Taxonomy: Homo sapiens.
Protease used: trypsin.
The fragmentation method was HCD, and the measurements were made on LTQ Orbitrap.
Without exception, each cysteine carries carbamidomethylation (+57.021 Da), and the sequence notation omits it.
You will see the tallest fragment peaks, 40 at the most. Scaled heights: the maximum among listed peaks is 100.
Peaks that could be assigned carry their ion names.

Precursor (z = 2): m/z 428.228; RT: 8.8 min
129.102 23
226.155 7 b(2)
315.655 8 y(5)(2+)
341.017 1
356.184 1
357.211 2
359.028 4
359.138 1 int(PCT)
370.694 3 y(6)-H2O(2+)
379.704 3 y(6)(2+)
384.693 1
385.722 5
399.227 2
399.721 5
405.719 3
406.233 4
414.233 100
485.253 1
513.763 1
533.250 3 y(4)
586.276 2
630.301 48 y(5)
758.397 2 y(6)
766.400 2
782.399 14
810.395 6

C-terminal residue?
Arginine, i.e. R.

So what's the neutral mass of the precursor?
Applying (m/z − 1.00728) × 2 yields 854.441 Da.

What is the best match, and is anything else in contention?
{"PKPCTPR": "good"}

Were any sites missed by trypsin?
No missed cleavages.

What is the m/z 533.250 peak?
m/z 533.250 = y(4); the last 4 residues (CTPR), charge 1+.

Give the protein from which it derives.
DAZ-associated protein 1 (DAZAP1, Q96EP5), residues 82 to 88.